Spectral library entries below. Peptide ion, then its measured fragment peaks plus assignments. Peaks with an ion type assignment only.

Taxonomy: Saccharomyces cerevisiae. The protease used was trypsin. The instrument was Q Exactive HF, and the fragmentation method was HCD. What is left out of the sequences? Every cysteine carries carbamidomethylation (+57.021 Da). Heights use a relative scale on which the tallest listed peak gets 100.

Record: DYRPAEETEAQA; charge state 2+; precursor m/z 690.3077
101.071 23% Imm-Q
102.055 40% Imm-E
112.087 3% Imm-R-NH3
136.076 8% Imm-Y
141.102 3% int PA-CO
169.097 3% int PA
200.103 97% y2-H2O
201.087 61% y2-NH3
203.103 6% int ET-CO
213.087 15% int ET-H2O
218.114 32% y2
231.098 17% int ET
251.102 13% a2
272.124 20% y3-NH3
279.098 4% b2
289.151 8% y3
298.140 4% int PAE
320.172 4% int YR
427.182 6% int PAEE
431.193 6% b7++
435.199 37% b3
472.709 30% b8-H2O++
481.714 13% b8++
528.228 5% int PAEET
537.230 23% b9-H2O++
546.234 10% b9++
572.749 3% b10-H2O++
575.292 3% a5
581.755 9% b10++
603.289 11% b5
657.272 4% int PAEETE
704.332 4% a6
732.331 34% b6
833.383 6% a7
861.374 41% b7
934.425 9% a8
944.411 31% b8-H2O
962.421 34% b8
1063.472 28% a9
1073.454 5% b9-H2O
1091.465 100% b9
1134.507 29% a10
1162.502 47% b10
Est. probability: 0.99